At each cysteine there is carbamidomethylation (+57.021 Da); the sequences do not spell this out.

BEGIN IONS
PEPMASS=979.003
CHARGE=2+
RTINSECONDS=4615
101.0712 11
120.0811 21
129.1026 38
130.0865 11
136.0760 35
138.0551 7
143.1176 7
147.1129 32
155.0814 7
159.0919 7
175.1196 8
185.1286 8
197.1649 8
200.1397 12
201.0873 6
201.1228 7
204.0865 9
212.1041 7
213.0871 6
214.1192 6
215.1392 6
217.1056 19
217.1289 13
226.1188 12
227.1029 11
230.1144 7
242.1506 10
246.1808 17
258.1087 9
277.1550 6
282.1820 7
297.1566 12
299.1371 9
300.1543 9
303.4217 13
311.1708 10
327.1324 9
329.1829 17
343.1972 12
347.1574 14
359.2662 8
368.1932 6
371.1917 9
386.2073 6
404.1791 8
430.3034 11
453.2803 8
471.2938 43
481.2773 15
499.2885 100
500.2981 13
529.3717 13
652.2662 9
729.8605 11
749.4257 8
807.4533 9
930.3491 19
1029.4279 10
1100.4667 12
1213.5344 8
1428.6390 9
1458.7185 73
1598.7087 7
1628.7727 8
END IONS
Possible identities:
1) KAEGIPEFYDYDVALVK, 99%
Theoretical neutral mass: 1955.9880 Da; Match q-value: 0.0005; Order taken from the database: K1-A2, P6-D12
Identified fragments: {"y1": 147.1129, "y2": 246.1808, "y3": 359.2662, "y4": 430.3034, "y5": 529.3717, "y12": 1458.7185, "y12++": 729.8605, "b2": 200.1397, "b3": 329.1829, "b4": 386.2073, "b5": 499.2885, "b12": 1428.6390, "y1-H2O": 129.1026, "y1-NH3": 130.0865, "b3-H2O": 311.1708, "b4-H2O": 368.1932, "b5-H2O": 481.2773, "a5": 471.2938, "AL internal": 185.1286, "AE internal": 201.0873, "PE internal": 227.1029, "AEG internal": 258.1087, "EGI internal": 300.1543, "AEGI internal": 371.1917, "PEFYD internal": 652.2662, "imm F": 120.0811, "imm Y": 136.0760}

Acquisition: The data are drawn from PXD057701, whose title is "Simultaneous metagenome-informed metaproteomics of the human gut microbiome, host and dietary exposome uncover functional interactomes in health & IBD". Species in the dataset: Homo sapiens and Mus musculus. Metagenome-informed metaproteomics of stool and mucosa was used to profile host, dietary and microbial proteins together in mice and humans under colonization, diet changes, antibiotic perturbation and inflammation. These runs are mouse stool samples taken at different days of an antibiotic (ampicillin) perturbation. The sample was digested using trypsin. Tandem mass spectra were obtained by HCD.